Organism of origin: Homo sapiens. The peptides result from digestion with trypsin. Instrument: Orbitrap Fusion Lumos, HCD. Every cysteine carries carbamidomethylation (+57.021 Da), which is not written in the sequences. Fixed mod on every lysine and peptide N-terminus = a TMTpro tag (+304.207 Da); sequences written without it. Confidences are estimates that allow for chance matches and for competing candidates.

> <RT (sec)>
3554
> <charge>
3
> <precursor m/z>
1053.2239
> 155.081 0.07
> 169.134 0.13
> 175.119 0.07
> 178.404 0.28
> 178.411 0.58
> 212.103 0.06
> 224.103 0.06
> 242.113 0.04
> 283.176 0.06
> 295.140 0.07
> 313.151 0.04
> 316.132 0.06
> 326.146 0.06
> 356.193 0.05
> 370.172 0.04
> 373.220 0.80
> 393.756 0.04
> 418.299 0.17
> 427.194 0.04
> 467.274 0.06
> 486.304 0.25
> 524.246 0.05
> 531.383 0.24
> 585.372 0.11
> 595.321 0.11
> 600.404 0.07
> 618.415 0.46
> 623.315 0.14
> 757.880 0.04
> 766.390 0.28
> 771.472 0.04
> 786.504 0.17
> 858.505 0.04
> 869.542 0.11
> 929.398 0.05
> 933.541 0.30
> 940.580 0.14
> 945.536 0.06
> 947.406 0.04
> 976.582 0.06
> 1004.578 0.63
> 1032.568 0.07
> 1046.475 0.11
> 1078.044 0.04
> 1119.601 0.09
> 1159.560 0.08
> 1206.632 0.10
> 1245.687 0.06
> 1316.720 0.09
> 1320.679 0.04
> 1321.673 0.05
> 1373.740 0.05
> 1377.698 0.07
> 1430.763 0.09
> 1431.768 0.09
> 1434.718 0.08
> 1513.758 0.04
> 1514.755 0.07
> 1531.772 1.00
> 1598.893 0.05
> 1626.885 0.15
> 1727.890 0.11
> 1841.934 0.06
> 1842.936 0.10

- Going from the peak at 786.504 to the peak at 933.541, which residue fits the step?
  The separation is 147.037, consistent with methionine (M) with oxidation at residue mass 147.035.

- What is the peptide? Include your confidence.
  #1 LISPAM[+15.9949]APGSAGGPVPGGNSSSSSSVVIPTR	0.99

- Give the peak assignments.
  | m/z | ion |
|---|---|
| 175.12 | y1 |
| 373.22 | y3 |
| 486.30 | y4 |
| 585.37 | y5 |
| 771.47 | y7 |
| 858.51 | y8 |
| 945.54 | y9 |
| 1032.57 | y10 |
| 1119.60 | y11 |
| 1206.63 | y12 |
| 1320.68 | y13 |
| 1377.70 | y14 |
| 1434.72 | y15 |
| 1531.77 | y16 |
| 766.39 | y16^2 |
| 1727.89 | y18 |
| 1841.93 | y20 |
| 418.30 | b1 |
| 531.38 | b2 |
| 618.42 | b3 |
| 786.50 | b5 |
| 933.54 | b6 |
| 1004.58 | b7 |
| 1245.69 | b10 |
| 1316.72 | b11 |
| 1373.74 | b12 |
| 1430.76 | b13 |
| 1626.89 | b15 |
| 356.19 | y3-NH3 |
| 1513.76 | y16-H2O |
| 1514.76 | y16-NH3 |
| 757.88 | y16-NH3^2 |
| 600.40 | b3-H2O |
| 869.54 | b6-CH4SO |
| 940.58 | b7-CH4SO |
| 976.58 | a7 |
| 1598.89 | a15 |
| 155.08 | internal PG |
| 212.10 | internal GGP |
| 224.10 | internal PGS-H2O |
| 242.11 | internal PGS |
| 313.15 | internal APGS |
| 316.13 | internal PAM[+15.9949] |
| 326.15 | internal PGGN |
| 370.17 | internal PGSAG |
| 427.19 | internal PGSAGG |
| 1321.67 | y13+i |
| 1431.77 | b13+i |
| 1842.94 | y20+i |

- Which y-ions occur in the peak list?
  y1, y3, y4, y5, y7, y8, y9, y10, y11, y12, y13, y14, y15, y16, y18 and y20.

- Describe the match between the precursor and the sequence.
  That is an error of +2.8 ppm, since the calculated m/z is 1053.2209.

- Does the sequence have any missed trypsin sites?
  Missed cleavages: none.

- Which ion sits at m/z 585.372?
  m/z 585.372 represents y5, namely the last 5 residues (VIPTR), charge 1+.